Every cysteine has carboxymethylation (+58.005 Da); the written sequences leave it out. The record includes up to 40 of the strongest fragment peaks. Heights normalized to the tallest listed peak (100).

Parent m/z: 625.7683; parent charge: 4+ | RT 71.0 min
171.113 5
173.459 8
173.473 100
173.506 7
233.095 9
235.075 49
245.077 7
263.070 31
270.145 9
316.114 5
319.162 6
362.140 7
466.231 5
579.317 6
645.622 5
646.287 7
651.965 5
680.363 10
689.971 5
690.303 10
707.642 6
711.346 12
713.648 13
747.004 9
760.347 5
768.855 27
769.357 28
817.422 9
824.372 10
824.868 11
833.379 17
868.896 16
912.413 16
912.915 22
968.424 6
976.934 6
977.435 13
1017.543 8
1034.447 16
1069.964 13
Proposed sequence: TCVADESAEN[Deamidated]CDKSIHTLFGDK - likely, 65% / TCVADESAEN[Deamidated]CDKSLHTLFGDK - long shot, 30%
The sequence fits with Ile and with Leu.
Neutral mass: 2499.044 Da
Peak annotations for the first candidate: 235.075 a2, 263.070 b2, 769.357 y13++ iso1, 768.855 y13++, 912.915 y16++ iso1, 833.379 y14++, 1034.447 y18++, 912.413 y16++, 868.896 y15++, 713.648 y19+++, 1069.964 y19++, 977.435 y17++ iso1, 711.346 y12++, 824.868 y14-NH3++, 690.303 y18+++ iso1, 680.363 y6, 824.372 y14-H2O++, 817.422 y7, 1017.543 y9, 362.140 b3, 245.077 DE internal, 579.317 y5, 968.424 y17-NH3++, 976.934 y17++, 319.162 y3, 760.347 y13-NH3++, 689.971 y18+++, 466.231 y4, 316.114 ADE internal, 171.113 VA internal

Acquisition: The material is from Sus scrofa. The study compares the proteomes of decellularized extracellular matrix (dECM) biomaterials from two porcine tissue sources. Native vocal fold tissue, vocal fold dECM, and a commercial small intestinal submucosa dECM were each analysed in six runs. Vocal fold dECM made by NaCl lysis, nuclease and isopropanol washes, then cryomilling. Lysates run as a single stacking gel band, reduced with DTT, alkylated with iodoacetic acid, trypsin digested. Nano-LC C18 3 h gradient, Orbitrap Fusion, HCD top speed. Recorded for this sample: material: vocal fold; treatment: native (not decellularized). Proteolysis was carried out with trypsin. The experiment used Orbitrap Fusion as its mass spectrometer.